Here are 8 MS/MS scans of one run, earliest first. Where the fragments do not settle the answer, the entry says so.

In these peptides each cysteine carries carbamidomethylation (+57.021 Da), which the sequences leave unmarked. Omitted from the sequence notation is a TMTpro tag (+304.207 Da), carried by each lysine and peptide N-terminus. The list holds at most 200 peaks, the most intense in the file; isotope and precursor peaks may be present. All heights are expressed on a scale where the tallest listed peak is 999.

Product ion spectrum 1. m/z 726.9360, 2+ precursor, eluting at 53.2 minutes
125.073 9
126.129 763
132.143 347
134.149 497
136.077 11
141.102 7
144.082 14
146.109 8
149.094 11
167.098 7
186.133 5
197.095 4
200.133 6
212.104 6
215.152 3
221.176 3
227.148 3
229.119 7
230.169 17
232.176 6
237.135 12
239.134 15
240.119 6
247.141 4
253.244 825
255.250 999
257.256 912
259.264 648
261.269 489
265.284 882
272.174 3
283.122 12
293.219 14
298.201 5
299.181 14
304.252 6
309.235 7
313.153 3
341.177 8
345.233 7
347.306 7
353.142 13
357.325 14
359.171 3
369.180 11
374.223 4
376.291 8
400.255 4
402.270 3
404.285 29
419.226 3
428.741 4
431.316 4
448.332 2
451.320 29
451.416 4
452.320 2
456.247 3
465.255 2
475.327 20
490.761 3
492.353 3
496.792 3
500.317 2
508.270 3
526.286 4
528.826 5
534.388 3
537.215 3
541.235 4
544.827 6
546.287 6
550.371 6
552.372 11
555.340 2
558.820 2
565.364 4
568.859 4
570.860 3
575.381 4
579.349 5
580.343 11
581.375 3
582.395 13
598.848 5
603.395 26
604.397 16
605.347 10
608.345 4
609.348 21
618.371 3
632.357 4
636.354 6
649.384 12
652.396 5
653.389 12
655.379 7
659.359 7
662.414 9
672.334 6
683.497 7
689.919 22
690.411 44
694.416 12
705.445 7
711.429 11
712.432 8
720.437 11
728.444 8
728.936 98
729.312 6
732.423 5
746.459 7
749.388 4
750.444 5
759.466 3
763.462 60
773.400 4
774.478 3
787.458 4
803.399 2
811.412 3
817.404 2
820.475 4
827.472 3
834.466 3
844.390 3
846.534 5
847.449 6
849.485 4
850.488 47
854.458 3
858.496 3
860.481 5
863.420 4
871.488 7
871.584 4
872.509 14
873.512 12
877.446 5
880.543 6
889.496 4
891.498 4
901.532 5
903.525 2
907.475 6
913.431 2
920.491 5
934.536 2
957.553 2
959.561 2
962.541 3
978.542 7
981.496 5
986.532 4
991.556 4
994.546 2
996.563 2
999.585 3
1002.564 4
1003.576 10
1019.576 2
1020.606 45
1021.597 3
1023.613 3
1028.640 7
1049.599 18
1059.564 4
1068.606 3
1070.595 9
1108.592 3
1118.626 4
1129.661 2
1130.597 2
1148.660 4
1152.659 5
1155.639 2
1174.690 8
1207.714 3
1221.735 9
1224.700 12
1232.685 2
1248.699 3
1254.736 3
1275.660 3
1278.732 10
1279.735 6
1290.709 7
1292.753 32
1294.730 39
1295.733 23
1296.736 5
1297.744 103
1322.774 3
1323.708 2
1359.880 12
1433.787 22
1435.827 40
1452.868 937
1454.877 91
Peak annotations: 451.320 (y1+), 552.372 (y2+), 763.462 (y4+), 850.488 (y5+), 978.542 (y6+), 1049.599 (y7+), 404.285 (b1+), 475.327 (b2+), 690.411 (b4+), 787.458 (b5+), 1002.564 (b7+), 649.384 (y3-NH3+), 376.291 (a1+), 575.381 (a3+), 662.414 (a4+), 759.466 (a5+), 1452.868 (precursor+), 126.129 (reporter), 132.143 (reporter), 134.149 (reporter), 452.320 (y1+ isotope)
Top hit: VAQSPNTK (confidence 90%)
Chemical formula: C51[13C]14H111N13[15N]4O19 | Error: -1.3 ppm | Precursor neutral mass: 1451.857 Da

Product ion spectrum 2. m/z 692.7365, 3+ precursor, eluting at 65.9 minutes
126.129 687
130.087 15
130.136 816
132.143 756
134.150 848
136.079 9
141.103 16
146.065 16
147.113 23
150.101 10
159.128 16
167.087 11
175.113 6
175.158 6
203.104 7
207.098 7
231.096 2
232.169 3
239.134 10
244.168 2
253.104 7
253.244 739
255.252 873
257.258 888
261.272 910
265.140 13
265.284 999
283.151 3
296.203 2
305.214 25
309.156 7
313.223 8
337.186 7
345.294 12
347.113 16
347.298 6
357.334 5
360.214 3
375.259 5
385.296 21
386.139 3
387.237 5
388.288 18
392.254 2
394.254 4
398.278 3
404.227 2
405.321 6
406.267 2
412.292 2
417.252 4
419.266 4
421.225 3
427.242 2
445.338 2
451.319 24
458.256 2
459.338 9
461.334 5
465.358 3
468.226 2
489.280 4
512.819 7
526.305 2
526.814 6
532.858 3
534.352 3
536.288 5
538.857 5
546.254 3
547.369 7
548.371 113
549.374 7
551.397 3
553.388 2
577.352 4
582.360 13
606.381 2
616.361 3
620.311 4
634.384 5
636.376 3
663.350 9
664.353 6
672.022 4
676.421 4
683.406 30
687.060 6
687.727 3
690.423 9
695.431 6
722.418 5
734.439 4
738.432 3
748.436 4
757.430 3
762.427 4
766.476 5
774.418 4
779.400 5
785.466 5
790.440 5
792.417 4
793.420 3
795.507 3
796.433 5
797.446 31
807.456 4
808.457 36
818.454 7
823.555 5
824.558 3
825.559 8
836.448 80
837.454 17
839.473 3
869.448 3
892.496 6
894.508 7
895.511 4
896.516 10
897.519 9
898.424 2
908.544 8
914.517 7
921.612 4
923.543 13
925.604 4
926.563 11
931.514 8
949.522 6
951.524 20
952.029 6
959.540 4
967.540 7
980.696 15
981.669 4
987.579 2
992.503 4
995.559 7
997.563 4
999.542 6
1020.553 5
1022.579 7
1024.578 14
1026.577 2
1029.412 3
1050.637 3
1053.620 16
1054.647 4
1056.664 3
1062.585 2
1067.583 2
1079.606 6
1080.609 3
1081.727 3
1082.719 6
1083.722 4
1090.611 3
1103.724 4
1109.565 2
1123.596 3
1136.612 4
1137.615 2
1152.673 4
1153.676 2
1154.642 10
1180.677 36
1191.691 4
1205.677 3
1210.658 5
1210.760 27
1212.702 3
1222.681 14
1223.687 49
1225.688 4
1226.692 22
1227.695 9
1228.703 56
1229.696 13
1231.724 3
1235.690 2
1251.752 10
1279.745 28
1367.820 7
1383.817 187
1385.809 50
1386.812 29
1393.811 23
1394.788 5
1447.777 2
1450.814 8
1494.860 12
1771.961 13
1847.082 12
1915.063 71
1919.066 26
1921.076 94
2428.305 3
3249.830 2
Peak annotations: 451.319 (y1+), 582.360 (y2+), 683.406 (y3+), 797.446 (y4+), 896.516 (y5+), 1024.578 (y6+), 526.814 (b4++), 1180.677 (b5+), 1279.745 (b6+), 1251.752 (a6+), 687.060 (precursor-NH3+++), 305.214 (intact tag), 126.129 (reporter), 130.136 (reporter), 132.143 (reporter), 134.150 (reporter), 897.519 (y5+ isotope)
Top hit: GKEEQVNTMK (confidence 90%)
Chemical formula: C71[13C]21H157N17[15N]6O27S | Error: +0.5 ppm | Precursor neutral mass: 2075.188 Da

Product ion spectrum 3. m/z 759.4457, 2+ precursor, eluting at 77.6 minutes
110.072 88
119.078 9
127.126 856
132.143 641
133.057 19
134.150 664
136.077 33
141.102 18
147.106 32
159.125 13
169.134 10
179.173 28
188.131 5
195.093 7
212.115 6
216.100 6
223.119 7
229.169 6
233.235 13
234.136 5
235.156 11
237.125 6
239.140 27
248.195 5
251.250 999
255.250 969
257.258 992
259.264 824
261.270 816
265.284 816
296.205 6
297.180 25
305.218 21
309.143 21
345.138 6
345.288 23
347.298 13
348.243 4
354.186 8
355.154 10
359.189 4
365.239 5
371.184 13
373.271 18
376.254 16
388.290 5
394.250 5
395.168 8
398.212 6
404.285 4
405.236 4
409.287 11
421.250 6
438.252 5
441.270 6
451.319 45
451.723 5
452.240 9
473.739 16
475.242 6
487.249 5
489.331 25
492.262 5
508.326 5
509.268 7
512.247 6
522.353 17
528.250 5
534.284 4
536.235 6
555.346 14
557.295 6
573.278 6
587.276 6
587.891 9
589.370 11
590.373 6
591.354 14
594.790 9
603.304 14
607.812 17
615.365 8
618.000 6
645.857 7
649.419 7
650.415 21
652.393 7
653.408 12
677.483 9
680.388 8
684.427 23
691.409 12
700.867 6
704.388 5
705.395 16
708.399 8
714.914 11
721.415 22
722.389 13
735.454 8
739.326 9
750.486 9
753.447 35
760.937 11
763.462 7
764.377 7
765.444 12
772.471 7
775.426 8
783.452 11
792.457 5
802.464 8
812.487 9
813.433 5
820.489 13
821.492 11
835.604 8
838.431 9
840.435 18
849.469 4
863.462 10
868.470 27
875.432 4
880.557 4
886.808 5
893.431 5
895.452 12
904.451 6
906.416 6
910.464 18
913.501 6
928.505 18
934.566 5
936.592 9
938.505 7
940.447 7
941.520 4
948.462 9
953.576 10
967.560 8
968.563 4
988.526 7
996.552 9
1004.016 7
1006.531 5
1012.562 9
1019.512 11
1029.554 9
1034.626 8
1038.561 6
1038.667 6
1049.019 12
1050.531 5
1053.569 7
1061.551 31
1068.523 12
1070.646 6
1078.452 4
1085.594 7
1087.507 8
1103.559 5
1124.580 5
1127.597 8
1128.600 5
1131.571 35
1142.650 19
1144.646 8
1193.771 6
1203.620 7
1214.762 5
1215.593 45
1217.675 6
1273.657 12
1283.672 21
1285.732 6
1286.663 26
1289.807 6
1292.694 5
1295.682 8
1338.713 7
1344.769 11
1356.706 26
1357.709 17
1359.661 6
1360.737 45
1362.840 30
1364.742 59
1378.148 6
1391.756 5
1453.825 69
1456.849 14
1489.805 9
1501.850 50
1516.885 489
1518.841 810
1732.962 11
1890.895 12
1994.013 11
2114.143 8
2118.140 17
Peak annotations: 451.319 (y1+), 522.353 (y2+), 650.415 (y3+), 765.444 (y4+), 928.505 (y5+), 1029.554 (y6+), 1142.650 (y7+), 376.254 (b1+), 489.331 (b2+), 753.447 (b4+), 868.470 (b5+), 1050.531 (b7-NH3+), 136.077 (immonium Y), 127.126 (reporter), 132.143 (reporter), 134.150 (reporter)
Top hit: ALTYDQAK (confidence 90%)
Chemical formula: C56[13C]14H114N12[15N]4O20 | Error: +1.5 ppm | Precursor neutral mass: 1516.877 Da

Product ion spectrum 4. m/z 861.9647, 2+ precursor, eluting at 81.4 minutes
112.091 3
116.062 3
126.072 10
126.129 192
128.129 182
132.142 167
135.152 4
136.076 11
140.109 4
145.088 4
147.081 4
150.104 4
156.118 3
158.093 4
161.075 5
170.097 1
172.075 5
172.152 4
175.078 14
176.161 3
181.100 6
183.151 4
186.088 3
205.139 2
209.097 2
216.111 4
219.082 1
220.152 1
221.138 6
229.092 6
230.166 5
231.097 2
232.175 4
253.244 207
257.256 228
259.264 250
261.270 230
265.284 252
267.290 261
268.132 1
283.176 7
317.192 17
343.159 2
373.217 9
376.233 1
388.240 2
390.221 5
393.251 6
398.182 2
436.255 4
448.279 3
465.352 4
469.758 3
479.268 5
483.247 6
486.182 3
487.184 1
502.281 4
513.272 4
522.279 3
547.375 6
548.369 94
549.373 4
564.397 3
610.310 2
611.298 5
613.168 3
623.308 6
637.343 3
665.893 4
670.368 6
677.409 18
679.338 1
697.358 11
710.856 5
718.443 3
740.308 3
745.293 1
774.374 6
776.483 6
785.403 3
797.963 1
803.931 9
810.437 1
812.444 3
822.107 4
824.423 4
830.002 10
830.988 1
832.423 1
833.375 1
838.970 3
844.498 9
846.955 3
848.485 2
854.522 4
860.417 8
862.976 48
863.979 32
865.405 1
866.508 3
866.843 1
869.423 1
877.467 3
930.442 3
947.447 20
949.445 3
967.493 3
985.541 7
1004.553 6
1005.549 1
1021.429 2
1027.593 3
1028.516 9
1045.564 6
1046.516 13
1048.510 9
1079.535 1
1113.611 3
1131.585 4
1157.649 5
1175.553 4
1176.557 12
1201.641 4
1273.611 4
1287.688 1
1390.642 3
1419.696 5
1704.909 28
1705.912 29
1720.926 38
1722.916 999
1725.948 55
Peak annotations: 548.369 (y2+), 677.409 (y3+), 776.483 (y4+), 1113.611 (y7+), 1287.688 (y9+), 436.255 (b1+), 610.310 (b3+), 697.358 (b4+), 947.447 (b6+), 1046.516 (b7+), 1175.553 (b8+), 679.338 (b4-H2O+), 1028.516 (b7-H2O+), 1722.916 (precursor+), 136.076 (immonium Y), 126.129 (reporter), 128.129 (reporter), 132.142 (reporter), 135.152 (reporter), 549.373 (y2+ isotope)
Top hit: MSSSYSVEPK (confidence 90%)
Chemical formula: C63[13C]14H125N13[15N]4O24S | Error: -0.4 ppm | Precursor neutral mass: 1721.915 Da

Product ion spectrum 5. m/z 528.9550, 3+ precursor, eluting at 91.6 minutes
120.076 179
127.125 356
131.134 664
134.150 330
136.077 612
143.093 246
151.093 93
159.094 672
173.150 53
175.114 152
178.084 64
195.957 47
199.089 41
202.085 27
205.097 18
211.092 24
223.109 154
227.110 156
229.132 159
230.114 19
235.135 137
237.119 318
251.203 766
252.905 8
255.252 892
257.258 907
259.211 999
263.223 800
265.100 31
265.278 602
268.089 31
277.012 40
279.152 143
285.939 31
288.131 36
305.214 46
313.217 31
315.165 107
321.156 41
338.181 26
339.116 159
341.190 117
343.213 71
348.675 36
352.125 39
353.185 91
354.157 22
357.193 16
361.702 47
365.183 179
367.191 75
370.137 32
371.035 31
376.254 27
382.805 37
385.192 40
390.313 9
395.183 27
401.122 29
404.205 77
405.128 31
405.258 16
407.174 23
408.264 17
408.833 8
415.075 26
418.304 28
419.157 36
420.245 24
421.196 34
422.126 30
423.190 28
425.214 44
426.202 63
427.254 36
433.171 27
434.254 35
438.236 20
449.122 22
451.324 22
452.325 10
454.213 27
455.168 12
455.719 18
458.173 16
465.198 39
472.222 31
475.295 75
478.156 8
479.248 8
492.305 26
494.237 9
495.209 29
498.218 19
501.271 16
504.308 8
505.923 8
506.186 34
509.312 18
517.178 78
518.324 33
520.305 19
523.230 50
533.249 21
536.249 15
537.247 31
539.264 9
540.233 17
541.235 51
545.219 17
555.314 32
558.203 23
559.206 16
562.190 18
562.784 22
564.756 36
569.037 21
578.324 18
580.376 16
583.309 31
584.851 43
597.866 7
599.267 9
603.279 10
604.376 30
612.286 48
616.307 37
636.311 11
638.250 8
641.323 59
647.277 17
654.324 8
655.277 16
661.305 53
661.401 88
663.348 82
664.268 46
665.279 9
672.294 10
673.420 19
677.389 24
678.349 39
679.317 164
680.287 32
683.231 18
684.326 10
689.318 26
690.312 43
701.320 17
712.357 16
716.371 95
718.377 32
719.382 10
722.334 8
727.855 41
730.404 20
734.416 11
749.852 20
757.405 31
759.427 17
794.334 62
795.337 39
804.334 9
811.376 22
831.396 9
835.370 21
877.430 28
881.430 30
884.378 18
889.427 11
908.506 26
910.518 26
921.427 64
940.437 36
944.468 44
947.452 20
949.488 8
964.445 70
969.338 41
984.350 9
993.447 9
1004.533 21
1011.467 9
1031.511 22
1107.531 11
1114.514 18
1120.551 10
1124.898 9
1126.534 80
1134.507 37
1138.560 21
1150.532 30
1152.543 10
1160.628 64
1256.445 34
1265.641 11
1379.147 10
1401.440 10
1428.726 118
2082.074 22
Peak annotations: 338.181 (y2+), 425.214 (y3+), 540.233 (y4+), 348.675 (y5++), 811.376 (y6+), 418.304 (b1+), 604.376 (b2+), 661.401 (b3+), 1160.628 (b7+), 321.156 (y2-NH3+), 679.317 (y5-NH3+), 794.334 (y6-NH3+), 454.213 (y7-NH3++), 964.445 (y8-NH3+), 1150.532 (y9-NH3+), 136.077 (immonium Y), 159.094 (immonium W), 305.214 (intact tag), 127.125 (reporter), 131.134 (reporter), 134.150 (reporter), 795.337 (y6-NH3+ isotope)
Top hit: LWGIDRDSYR (confidence 98%)
Chemical formula: C65[13C]7H110N18[15N]2O20 | Error: +3.2 ppm | Precursor neutral mass: 1583.843 Da

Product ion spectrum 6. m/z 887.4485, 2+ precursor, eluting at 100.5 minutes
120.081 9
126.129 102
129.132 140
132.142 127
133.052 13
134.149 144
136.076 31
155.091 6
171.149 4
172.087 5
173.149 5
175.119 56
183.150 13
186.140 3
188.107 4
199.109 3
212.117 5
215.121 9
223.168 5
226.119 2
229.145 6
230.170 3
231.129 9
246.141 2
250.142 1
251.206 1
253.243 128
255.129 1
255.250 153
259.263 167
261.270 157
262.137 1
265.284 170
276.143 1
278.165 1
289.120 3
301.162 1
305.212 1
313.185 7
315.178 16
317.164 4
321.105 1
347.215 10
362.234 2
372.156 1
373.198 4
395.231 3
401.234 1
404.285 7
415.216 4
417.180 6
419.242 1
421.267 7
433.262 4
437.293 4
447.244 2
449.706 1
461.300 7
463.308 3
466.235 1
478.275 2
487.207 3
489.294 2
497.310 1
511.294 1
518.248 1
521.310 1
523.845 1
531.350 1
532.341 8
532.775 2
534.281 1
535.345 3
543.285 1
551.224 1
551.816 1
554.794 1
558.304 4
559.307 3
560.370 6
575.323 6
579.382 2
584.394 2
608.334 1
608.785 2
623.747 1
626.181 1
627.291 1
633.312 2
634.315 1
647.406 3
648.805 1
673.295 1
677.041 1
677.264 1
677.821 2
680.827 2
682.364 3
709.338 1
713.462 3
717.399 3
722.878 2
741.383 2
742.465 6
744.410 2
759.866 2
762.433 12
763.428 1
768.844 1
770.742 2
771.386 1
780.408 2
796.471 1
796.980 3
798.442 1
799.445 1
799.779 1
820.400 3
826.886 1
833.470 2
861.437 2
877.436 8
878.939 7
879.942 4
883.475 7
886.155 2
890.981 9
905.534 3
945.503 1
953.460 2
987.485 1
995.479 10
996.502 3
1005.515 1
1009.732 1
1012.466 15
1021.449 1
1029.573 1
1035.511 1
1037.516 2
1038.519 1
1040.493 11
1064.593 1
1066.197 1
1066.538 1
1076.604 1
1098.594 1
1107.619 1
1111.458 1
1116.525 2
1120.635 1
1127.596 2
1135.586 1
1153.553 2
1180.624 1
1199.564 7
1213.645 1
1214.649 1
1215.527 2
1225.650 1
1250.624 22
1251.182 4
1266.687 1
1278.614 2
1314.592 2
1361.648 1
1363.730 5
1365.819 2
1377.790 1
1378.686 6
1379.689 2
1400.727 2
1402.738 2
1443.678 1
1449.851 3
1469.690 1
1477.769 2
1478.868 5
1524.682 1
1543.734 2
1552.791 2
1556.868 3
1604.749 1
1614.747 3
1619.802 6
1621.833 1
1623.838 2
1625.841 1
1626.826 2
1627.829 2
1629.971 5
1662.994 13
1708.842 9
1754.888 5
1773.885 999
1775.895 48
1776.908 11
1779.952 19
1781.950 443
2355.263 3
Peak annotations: 175.119 (y1+), 478.275 (y4+), 575.323 (y5+), 1012.466 (y8+), 362.234 (b1+), 461.300 (b2+), 560.370 (b3+), 647.406 (b4+), 762.433 (b5+), 1199.564 (b8+), 1443.678 (b10+), 558.304 (y5-NH3+), 744.410 (b5-H2O+), 1278.614 (b9-H2O+), 878.939 (precursor-NH3++), 1773.885 (precursor+), 120.081 (immonium F), 136.076 (immonium Y), 305.212 (intact tag), 126.129 (reporter), 129.132 (reporter), 132.142 (reporter), 134.149 (reporter), 559.307 (y5-NH3+ isotope)
Top hit: GVVSDNCYPFVGR (confidence 60%)
Precursor neutral mass: 1772.882 Da

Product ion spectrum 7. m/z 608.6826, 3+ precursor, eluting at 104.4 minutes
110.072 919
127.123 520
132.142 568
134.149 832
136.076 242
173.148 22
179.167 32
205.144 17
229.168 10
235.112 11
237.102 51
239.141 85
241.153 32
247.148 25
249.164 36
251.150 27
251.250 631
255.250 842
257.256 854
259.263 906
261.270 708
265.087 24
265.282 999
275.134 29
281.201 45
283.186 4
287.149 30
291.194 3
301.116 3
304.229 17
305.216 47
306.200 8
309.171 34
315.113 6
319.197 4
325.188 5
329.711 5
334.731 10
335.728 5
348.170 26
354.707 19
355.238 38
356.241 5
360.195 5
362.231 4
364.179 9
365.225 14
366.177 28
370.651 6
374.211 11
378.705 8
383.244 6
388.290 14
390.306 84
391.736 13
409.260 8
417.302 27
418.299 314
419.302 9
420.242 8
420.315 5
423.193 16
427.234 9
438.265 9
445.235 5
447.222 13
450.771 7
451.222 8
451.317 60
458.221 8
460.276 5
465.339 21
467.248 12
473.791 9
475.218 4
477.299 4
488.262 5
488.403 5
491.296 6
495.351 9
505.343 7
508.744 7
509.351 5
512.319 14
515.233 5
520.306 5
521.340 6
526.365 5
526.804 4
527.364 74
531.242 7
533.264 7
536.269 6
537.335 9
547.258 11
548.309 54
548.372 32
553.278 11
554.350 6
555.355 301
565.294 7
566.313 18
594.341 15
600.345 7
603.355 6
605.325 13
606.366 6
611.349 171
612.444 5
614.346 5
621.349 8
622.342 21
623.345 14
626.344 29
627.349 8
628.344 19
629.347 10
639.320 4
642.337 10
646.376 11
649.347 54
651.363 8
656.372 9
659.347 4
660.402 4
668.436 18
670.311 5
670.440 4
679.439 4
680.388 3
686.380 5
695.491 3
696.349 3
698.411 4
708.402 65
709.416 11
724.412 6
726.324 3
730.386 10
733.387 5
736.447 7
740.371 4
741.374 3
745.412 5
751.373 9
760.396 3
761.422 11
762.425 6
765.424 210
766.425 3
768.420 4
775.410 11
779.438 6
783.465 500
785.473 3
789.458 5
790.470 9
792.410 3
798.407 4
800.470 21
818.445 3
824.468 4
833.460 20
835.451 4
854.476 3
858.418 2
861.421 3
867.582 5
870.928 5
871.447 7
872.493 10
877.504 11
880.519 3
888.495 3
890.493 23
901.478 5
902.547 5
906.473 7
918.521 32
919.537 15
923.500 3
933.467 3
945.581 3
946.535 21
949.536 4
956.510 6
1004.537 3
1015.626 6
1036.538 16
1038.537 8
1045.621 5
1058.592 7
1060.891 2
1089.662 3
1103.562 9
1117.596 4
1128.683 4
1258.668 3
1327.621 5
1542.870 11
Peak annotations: 451.317 (y1+), 611.349 (y2+), 708.402 (y3+), 354.707 (y3++), 765.424 (y4+), 418.299 (b1+), 555.355 (b2+), 668.436 (b3+), 783.465 (b4+), 946.535 (b5+), 626.344 (y8-H2O++), 390.306 (a1+), 527.364 (a2+), 315.113 (int(GPC)), 366.177 (int(HLD)), 110.072 (immonium H), 136.076 (immonium Y), 305.216 (intact tag), 127.123 (reporter), 132.142 (reporter), 134.149 (reporter), 419.302 (b1+ isotope), 766.425 (y4+ isotope)
Top hit: LHLDYIGPCK (confidence 99%)
Chemical formula: C71[13C]14H136N16[15N]4O21S | Error: -0.1 ppm | Precursor neutral mass: 1823.026 Da

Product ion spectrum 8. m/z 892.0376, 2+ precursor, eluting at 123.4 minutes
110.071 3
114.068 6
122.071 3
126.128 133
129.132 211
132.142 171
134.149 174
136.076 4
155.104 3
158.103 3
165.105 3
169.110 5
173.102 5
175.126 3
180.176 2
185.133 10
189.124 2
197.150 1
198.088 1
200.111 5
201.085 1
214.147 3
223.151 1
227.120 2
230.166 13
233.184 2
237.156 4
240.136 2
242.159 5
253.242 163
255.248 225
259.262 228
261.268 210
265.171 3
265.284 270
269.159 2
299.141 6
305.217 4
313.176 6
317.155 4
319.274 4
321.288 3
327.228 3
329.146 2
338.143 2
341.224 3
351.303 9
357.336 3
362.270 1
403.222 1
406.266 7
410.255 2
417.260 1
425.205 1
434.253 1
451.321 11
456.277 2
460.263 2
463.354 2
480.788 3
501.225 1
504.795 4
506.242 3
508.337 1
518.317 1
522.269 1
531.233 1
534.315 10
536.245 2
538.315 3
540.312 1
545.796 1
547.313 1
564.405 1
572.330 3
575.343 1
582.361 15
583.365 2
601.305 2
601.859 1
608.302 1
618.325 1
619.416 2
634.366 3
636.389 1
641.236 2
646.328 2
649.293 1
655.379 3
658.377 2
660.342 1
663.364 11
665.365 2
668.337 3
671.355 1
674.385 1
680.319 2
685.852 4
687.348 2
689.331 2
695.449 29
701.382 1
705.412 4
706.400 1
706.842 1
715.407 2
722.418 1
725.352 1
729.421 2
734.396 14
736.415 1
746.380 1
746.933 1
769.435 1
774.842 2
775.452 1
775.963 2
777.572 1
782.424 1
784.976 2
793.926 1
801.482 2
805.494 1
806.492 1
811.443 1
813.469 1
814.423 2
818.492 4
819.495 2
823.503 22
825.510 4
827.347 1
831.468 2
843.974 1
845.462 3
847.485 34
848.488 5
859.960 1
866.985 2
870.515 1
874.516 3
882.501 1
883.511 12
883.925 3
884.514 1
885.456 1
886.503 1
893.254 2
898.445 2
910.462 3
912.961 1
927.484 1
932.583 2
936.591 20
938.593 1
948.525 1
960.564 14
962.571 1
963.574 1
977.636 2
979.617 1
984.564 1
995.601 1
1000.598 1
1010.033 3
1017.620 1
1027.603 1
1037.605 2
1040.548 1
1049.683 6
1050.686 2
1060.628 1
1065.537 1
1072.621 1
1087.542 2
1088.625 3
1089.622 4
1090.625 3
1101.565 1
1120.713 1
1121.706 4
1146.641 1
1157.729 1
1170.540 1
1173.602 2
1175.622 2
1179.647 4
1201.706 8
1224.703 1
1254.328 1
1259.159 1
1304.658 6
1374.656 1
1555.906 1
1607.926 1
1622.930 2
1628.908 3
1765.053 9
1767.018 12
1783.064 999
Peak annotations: 451.321 (y1+), 582.361 (y2+), 695.449 (y3+), 823.503 (y4+), 936.591 (y5+), 1049.683 (y6+), 1120.713 (y7+), 406.266 (b1+), 534.315 (b2+), 663.364 (b3+), 734.396 (b4+), 847.485 (b5+), 960.564 (b6+), 1088.625 (b7+), 1201.706 (b8+), 805.494 (y4-H2O+), 646.328 (b3-NH3+), 819.495 (a5+), 1060.628 (a7+), 883.511 (precursor-NH3++), 1783.064 (precursor+), 305.217 (intact tag), 126.128 (reporter), 129.132 (reporter), 132.142 (reporter), 134.149 (reporter), 583.365 (y2+ isotope), 848.488 (b5+ isotope), 1050.686 (y6+ isotope), 1089.622 (b7+ isotope), 1090.625 (b7+ 2nd isotope)
Top hit: TQEAIIQIMK (confidence 90%)
Chemical formula: C67[13C]14H141N15[15N]4O22S | Error: +2.0 ppm | Precursor neutral mass: 1782.061 Da

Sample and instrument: The sample originates from Cricetulus griseus. Experimental condition: run type: fraction series; strain: CHO-K1 GS; material: cells; extract: tryptic peptides, high pH reversed-phase fraction; fraction: fraction 3. The sample was digested using trypsin. The mass spectrometer used for acquisition was timsTOF Pro.